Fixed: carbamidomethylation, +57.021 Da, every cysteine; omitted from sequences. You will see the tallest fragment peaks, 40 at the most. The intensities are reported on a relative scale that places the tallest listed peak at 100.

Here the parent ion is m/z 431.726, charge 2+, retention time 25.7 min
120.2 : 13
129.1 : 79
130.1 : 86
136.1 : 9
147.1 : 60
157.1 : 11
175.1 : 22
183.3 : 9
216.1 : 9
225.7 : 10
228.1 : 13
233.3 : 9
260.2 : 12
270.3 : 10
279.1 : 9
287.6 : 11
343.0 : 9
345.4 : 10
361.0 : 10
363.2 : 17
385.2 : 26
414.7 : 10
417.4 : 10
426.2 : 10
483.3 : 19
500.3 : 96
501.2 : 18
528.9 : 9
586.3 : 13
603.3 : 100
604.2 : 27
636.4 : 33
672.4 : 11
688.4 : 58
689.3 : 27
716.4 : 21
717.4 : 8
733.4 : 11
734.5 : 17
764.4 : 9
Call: KSM[Oxidation]DPLR
Confidence: probable
Not ruled out: none in contention
Modifications: oxidation on M3
Formula: C35H63N11O12S
Monoisotopic mass: 861.4378 Da
Matched intensity: 33%
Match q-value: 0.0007
Species: Arabidopsis thaliana
Observed mass: 861.437 Da
Interpreted peaks:
120.2 : 13 [none]
129.1 : 79 [none]
130.1 : 86 [none]
136.1 : 9 [none]
147.1 : 60 [none]
157.1 : 11 [y_1-H2O]
175.1 : 22 [y_1]
183.3 : 9 [none]
216.1 : 9 [b_2]
225.7 : 10 [none]
228.1 : 13 [none]
233.3 : 9 [none]
260.2 : 12 [none]
270.3 : 10 [y_2-H2O]
279.1 : 9 [none]
287.6 : 11 [none]
343.0 : 9 [none]
345.4 : 10 [none]
361.0 : 10 [none]
363.2 : 17 [b_3]
385.2 : 26 [y_3]
414.7 : 10 [none]
417.4 : 10 [none]
426.2 : 10 [none]
483.3 : 19 [none]
500.3 : 96 [y_4]
501.2 : 18 [y_4 M+1]
528.9 : 9 [none]
586.3 : 13 [none]
603.3 : 100 [none]
604.2 : 27 [none]
636.4 : 33 [none]
672.4 : 11 [none]
688.4 : 58 [b_6]
689.3 : 27 [b_6 M+1]
716.4 : 21 [none]
717.4 : 8 [none]
733.4 : 11 [none]
734.5 : 17 [y_6]
764.4 : 9 [none]

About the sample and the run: The sample derives from Arabidopsis thaliana. Anti-GFP immunoprecipitation of MAKR5-GFP, SDS-PAGE, in-gel trypsin digestion (5 lane slices for shotgun, or MAKR5 band for phospho analysis); nano-LC C18 on an Orbitrap Fusion, DDA top speed, HCD, ion-trap MS2. Recorded for this sample: treatment: mock; material: seedlings; time: 2 h treatment; extract: anti-GFP immunoprecipitate, MAKR5 gel band 60-100 kDa. The protease here was trypsin. Run on Orbitrap Fusion. Fragment m/z values are accurate only to about 0.5.